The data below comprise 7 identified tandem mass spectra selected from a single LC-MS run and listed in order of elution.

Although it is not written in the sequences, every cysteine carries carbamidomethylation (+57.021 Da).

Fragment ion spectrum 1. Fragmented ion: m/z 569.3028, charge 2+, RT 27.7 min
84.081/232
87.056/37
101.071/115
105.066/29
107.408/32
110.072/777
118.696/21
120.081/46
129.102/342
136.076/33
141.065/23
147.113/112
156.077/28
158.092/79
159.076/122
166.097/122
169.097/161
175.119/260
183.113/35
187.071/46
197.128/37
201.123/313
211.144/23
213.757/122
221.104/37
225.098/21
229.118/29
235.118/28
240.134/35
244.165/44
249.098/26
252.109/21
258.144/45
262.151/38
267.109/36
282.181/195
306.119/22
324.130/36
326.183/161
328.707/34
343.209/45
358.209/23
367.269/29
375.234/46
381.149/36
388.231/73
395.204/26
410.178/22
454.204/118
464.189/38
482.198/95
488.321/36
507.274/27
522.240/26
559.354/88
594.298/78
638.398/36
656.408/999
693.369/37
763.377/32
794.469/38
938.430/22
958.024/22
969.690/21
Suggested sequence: TGGEHPAIISR
Conf.: 99%
Order taken from the database: T1-G2, G3-H5
Peak identities:
mz,ion
656.408,y6+
110.072,Imm-H
201.123,int(IS)
175.119,y1+
282.181,int(PAI)
169.097,int(PA)
159.076,b2+
454.204,a5+
482.198,b5+
559.354,y5+
158.092,y1-NH3+
388.231,y7-H2O++
375.234,y3+
187.071,int(GE)
262.151,y2+
464.189,b5-H2O+
488.321,y4+
381.149,int(GGEH)
324.130,int(GEH)
638.398,y6-H2O+
267.109,int(EH)
183.113,int(IS-H2O)
328.707,y6++
763.377,b8+
235.118,int(HP)
249.098,int(EH-H2O)
141.065,b2-H2O+
358.209,y3-NH3+
306.119,int(GEH-H2O)

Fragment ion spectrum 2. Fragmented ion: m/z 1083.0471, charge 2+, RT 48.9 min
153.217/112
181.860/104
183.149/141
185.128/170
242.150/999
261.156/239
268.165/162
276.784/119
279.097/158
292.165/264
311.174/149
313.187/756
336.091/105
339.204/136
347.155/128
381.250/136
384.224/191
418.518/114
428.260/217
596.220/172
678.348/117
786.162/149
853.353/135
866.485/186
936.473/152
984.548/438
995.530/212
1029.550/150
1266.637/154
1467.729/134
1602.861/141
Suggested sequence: AIGALASNNSGVDEHNQILNK
Conf.: 90%
Order taken from the database: A1-I2, L5-N8, N9-S10, G11-D13, H15-L19, N20-K21
Peak identities:
mz,ion
242.150,b3+
313.187,b4+
261.156,y2+
995.530,y8+
866.485,y7+
185.128,b2+
1266.637,y11+
1467.729,y13+

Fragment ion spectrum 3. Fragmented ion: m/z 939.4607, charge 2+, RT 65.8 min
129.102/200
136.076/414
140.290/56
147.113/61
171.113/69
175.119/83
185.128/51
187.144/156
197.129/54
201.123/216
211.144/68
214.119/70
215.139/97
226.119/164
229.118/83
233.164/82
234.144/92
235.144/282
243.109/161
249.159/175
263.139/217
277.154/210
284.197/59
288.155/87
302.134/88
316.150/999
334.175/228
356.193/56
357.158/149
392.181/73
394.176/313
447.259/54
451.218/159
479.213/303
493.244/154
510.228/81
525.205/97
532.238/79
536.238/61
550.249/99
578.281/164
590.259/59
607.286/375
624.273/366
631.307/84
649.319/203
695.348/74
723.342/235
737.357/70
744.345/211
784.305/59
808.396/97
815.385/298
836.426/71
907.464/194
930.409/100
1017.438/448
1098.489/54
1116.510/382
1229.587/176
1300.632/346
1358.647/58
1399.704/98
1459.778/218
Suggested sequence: SDIYVAIVSDAHNVCSK
Conf.: 90%
Order taken from the database: S1-I3
Peak identities:
mz,ion
316.150,b3+
1017.438,y9+
136.076,Imm-Y
1116.510,y10+
607.286,y5+
1300.632,y12+
394.176,y3+
479.213,b4+
815.385,y7+
235.144,int(YV-CO)
334.175,int(YVA)
263.139,int(YV)
201.123,int(DI-CO)
744.345,y6+
277.154,int(IY)
649.319,b6+
129.102,y1-H2O+
1229.587,y11+
249.159,int(IY-CO)
578.281,b5+
451.218,a4+
493.244,y4+
930.409,y8+
550.249,y10-NH3++
1399.704,y13+
234.144,y2+
302.134,int(VSD)
288.155,a3+
631.307,b6-H2O+
229.118,int(DI)
392.181,int(DIY)
214.119,int(NV)
171.113,int(VA)
147.113,y1+
590.259,y5-NH3+
284.197,int(VAI)
1098.489,y10-H2O+
447.259,int(IYVA)
185.128,int(AI)

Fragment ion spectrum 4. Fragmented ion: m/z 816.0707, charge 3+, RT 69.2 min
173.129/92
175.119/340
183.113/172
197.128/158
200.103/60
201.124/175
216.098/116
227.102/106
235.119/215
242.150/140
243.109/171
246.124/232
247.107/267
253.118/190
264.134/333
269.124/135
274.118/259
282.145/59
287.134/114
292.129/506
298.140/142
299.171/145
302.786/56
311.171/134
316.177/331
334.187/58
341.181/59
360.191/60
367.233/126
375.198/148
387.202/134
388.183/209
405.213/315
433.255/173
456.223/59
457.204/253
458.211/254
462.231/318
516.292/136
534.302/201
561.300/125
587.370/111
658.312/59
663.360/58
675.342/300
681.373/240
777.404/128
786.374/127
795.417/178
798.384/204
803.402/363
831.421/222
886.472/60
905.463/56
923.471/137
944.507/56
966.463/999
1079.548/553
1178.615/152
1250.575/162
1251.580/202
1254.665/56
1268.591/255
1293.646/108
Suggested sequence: HPVVTFNQETDVIYQNVSAER
Conf.: 99%
Order taken from the database: H1-P2, E9-T10, A19-E20
Peak identities:
mz,ion
966.463,y8+
1079.548,y9+
292.129,int(YQ)
803.402,y7+
175.119,y1+
264.134,int(YQ-CO)
316.177,b3-H2O+
462.231,y4+
405.213,int(IYQ)
675.342,y6+
1268.591,b11+
681.373,b6+
235.119,b2+
1251.580,b11-H2O+ isotope
534.302,b5+
795.417,b7+
201.124,int(VT)
433.255,b4+
183.113,int(VT-H2O)
243.109,int(NQ)
1250.575,b11-H2O+
197.128,int(PV)
1178.615,y10+
375.198,y3+
923.471,b8+
516.292,b5-H2O+
777.404,b7-H2O+
786.374,y7-NH3+
561.300,y5+
287.134,y2-NH3+
1293.646,y11+
173.129,int(VT-CO)
658.312,y6-NH3+
663.360,b6-H2O+
334.187,b3+
905.463,b8-H2O+

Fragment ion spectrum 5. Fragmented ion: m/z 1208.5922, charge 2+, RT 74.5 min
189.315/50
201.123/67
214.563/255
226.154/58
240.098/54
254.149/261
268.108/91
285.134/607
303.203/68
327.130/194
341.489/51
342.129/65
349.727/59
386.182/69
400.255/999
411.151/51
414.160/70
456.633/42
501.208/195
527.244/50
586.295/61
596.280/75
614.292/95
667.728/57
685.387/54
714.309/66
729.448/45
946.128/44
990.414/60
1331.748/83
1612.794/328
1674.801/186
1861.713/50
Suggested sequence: FHTDIKPDECIVFEDGIPGVK
Conf.: 90%
Order taken from the database: F1-H2, P7-E14, D15-I17, G19-K21
Peak identities:
mz,ion
400.255,y4+
285.134,b2+
254.149,int(PGV)
501.208,b4+
1674.801,y15+
614.292,b5+
596.280,b5-H2O+
386.182,b3+
303.203,y3+
714.309,int(PDECIV)
342.129,int(PDE)
586.295,a5+
226.154,int(KP)
685.387,y7+

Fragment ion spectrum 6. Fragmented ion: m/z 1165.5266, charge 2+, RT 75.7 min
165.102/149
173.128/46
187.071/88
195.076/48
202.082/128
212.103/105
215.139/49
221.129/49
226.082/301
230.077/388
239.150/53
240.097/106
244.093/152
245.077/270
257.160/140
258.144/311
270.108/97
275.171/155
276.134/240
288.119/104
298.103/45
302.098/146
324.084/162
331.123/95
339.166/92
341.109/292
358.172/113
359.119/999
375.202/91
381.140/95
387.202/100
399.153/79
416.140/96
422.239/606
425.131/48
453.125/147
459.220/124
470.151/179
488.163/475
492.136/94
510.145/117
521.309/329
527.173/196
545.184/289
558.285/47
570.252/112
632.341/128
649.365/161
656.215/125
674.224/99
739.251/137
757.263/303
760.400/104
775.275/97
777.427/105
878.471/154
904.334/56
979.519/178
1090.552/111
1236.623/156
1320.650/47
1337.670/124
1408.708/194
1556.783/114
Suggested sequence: [Acetyl]-SNDEGETFATEQTTQQVFQK
Conf.: 99%
Order taken from the database: S1-N2, E11-Q12, Q19-K20
Peak identities:
mz,ion
359.119,b3+
422.239,y3+
488.163,b4+
230.077,int(ND)
521.309,y4+
258.144,y2-NH3+
757.263,b7-H2O+
226.082,b2-H2O+
341.109,b3-H2O+
545.184,b5+
245.077,int(DE)
276.134,int(FQ)
527.173,b5-H2O+
1408.708,y12+
470.151,b4-H2O+
979.519,y8+
649.365,y5+
1236.623,y10+
275.171,y2+
878.471,y7+
244.093,b2+
302.098,int(DEG)
257.160,y2-H2O+
202.082,int(ND-CO)
632.341,y5-NH3+
656.215,b6-H2O+
459.220,int(QTTQ)
1337.670,y11+
358.172,int(TQQ)
1090.552,y9-NH3+
777.427,y6+
288.119,int(GET)
760.400,y6-NH3+
674.224,b6+
775.275,b7+
270.108,int(GET-H2O)
416.140,int(NDEG)
331.123,a3+
375.202,int(QVF)
187.071,int(EG)
904.334,b8-H2O+
1320.650,y11-NH3+

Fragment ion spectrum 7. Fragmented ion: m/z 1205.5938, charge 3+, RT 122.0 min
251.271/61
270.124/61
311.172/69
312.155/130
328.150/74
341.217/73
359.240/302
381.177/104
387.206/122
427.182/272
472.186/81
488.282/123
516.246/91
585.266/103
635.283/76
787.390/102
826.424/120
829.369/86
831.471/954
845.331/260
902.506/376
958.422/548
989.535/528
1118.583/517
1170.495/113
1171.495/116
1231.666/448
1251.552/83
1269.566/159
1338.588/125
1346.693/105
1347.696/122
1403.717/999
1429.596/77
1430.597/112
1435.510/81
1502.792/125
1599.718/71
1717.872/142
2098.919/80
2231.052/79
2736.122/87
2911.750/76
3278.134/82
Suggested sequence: IPVDDTGMEPDVCIIELGGTVGDIESAPFVEALR
Conf.: 90%
Order taken from the database: I1-M8, P10-D11, I14-L17, G18-T20, P28-V30, A32-R34
Peak identities:
mz,ion
1403.717,y13+
831.471,y7+
958.422,b9+
989.535,y9+
1118.583,y10+
1231.666,y11+
902.506,y8+
359.240,y3+
427.182,int(PVDD)
1269.566,b12+
1717.872,y17+
312.155,int(PVD)
1502.792,y14+
488.282,y4+
1347.696,y12+ isotope
387.206,int(CII)
1171.495,b11+ isotope
1170.495,b11+
1430.597,b13+ isotope
1346.693,y12+
585.266,int(PDVCI)
516.246,int(CIIE)
829.369,b8+
1251.552,b12-H2O+
472.186,int(PDVC)
1429.596,b13+

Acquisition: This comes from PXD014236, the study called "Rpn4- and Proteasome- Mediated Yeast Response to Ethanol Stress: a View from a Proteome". Taxonomy: Saccharomyces cerevisiae. Experimental condition: medium: YPD. Protease: trypsin. Instrument used: Q Exactive HF.